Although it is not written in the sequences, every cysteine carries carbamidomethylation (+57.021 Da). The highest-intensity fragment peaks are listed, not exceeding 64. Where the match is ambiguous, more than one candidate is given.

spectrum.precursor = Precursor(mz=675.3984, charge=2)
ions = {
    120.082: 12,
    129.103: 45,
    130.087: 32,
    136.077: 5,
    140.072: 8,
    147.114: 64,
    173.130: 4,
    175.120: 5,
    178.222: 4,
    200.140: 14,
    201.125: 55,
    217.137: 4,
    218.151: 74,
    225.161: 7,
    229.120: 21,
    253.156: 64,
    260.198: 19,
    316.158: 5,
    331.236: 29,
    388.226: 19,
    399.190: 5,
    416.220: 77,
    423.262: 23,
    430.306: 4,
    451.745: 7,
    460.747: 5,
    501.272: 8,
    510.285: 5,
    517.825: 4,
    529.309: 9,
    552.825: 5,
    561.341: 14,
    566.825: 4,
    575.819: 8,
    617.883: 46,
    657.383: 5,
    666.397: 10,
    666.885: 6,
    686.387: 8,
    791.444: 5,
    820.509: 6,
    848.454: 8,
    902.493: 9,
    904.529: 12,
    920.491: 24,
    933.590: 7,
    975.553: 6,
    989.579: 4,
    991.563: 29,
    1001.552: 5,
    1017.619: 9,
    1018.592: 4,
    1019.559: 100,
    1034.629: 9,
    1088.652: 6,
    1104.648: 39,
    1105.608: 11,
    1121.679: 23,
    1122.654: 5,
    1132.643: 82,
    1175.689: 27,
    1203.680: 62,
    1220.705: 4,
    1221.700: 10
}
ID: DLSTLRFSVLAK
Confidence: 99%
Mods: none | Elemental formula: C61H104N16O18 | Precursor mass error: +8.0 ppm | Matched intensity: 71% | Bonds covered: 10 of 11 | Observed mass: 1348.782 Da | Cleavage: one end was not made by the enzyme
Peak annotations: b9+ 1019.559, b10+ 1132.643, y2+ 218.151, y1+ 147.114, b11+ 1203.680, a2+ 201.125, y11++ 617.883, y1-H2O+ 129.103, y10-NH3+ 1104.648, y1-NH3+ 130.087, y3+ 331.236, a9+ 991.563, a11+ 1175.689, b8+ 920.491, y10+ 1121.679, b2+ 229.120, y2-H2O+ 200.140, y10++ 561.341, Imm-F 120.082, precursor-H2O++ 666.397, y9-NH3+ 1017.619, b9-H2O++ 501.272, b6+ 686.387, b8-H2O++ 451.745, y8+ 933.590, precursor-NH3++ 666.885, y7+ 820.509, b9-H2O+ 1001.552, b4-H2O+ 399.190, b9++ 510.285, b8++ 460.747, y10-NH3++ 552.825, y9++ 517.825, y4+ 430.306, b10++ 566.825

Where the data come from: The sample: run type: standard; material: synthetic tryptic peptide pool. Instrument: Orbitrap Fusion ETD (fragmentation by HCD). No biological sample was used; the peptides were synthesised.